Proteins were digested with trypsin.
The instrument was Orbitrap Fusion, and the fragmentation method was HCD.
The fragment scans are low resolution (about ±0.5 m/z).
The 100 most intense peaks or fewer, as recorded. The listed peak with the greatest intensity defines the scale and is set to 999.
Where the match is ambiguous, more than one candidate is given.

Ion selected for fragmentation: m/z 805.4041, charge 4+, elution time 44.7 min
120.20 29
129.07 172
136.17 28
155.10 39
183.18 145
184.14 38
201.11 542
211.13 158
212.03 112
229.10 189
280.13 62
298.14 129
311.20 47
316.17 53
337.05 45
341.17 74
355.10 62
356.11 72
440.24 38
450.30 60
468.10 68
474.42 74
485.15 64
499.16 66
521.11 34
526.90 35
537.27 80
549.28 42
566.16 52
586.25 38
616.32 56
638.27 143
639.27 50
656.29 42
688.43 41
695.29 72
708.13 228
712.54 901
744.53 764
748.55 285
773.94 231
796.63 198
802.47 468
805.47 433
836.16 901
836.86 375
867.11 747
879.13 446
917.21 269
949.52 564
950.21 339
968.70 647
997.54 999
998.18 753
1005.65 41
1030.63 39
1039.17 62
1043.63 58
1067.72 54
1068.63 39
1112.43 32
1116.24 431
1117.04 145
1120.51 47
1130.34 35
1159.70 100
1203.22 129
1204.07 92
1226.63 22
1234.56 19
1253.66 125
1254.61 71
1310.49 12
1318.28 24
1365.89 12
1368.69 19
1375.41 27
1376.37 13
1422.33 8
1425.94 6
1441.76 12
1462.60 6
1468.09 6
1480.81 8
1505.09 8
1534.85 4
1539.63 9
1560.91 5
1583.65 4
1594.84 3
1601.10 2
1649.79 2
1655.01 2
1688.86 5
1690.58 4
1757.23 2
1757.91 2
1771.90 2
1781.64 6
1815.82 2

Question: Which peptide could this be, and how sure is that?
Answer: EVSGPNETSSPGSEKPSGSRTSIPVLTSFGAR (99%)

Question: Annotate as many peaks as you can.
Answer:
997.54  y30^3
836.16  b17^2 or y25^3
712.54  y21^3
867.11  y17^2
968.70  y29^3
949.52  y28^3
201.11  a2
802.47  y24^3
879.13  y26^3
1116.24  y22^2
917.21  y27^3
229.10  b2
211.13  b2-H2O
638.27  y6
298.14  b3-H2O
1203.22  y24^2
1253.66  y25^2
1159.70  y23^2
537.27  y5
474.42  y9^2
695.29  b7-H2O
355.10  b4-H2O
1039.17  y20^2
450.30  y4
1043.63  y10-NH3
1067.72  y21^2
316.17  b3
566.16  b6-H2O
639.27  y6 isotope
120.20  F immonium
1375.41  y27^2
1318.28  y26^2
1583.65  b16

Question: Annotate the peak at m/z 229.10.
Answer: mz=229.10; ion=b2; description=the first 2 residues (EV), charge 1+

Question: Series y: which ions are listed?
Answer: y4, y5, y6, y9, y17, y20, y21, y22, y23, y24, y25, y26, y27, y28, y29 and y30.